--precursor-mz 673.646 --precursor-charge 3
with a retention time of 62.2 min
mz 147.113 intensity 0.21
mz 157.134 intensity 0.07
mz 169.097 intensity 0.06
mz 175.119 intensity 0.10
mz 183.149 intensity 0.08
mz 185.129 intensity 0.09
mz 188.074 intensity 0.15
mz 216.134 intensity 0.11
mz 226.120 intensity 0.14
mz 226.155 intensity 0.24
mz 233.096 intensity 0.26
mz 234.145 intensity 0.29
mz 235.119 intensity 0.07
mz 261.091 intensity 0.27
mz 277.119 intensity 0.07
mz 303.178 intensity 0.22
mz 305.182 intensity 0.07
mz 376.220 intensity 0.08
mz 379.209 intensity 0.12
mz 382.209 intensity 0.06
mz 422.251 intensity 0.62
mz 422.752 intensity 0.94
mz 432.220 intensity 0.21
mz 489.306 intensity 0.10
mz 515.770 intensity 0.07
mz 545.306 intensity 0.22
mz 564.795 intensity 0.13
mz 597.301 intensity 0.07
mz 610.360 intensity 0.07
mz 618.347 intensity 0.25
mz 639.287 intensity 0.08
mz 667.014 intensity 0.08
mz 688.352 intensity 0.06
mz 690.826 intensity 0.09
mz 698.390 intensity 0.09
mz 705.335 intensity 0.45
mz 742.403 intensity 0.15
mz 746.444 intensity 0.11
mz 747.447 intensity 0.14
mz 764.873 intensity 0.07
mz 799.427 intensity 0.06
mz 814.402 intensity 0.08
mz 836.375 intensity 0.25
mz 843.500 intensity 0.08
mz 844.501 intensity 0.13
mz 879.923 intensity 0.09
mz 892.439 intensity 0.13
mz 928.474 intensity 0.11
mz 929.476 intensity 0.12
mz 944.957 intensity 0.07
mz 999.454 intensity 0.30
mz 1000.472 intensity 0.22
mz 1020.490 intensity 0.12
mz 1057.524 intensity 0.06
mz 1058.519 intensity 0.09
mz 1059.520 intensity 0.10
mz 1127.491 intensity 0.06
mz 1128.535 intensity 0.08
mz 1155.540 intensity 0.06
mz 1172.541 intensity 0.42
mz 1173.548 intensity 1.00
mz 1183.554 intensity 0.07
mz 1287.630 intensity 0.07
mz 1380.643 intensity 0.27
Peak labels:
175.119 y1
303.178 y3
432.220 y4
545.306 y5
705.335 y6
836.375 y7
1127.491 y9
1380.643 y12
690.826 y12(2+)
879.923 y15(2+)
261.091 b2
639.287 b5
892.439 b8
1020.490 b9
1183.554 b10
233.096 a2
379.209 internal-LQH
382.209 internal-PGVQ
Peptide: MELQHPGVQYMC[Carbamidomethyl]LEGAR
Estimated probability: 99%
Mods: carbamidomethylation on C12; Monoisotopic mass: 2017.9172 Da; Share of listed intensity explained: 28%; Bonds covered: 10 of 16; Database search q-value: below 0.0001; From protein: Cytochrome c oxidase subunit 1-beta (ctaDII, P98002); Location: 55-71; Taxon: Paracoccus denitrificans; Precursor neutral mass: 2017.916 Da; Order not fixed by the main ion series: M1-E2, L3-H5, P6-V8, G15-A16

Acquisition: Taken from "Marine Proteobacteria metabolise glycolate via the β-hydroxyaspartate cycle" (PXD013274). Organism(s): Paracoccus denitrificans PD1222. The sample: strain: PD1222; material: cells; time: mid-exponential phase; extract: SDS lysate, tryptic peptides (SP3). Peptides were generated by digestion with trypsin. Note that the instrument was Q Exactive.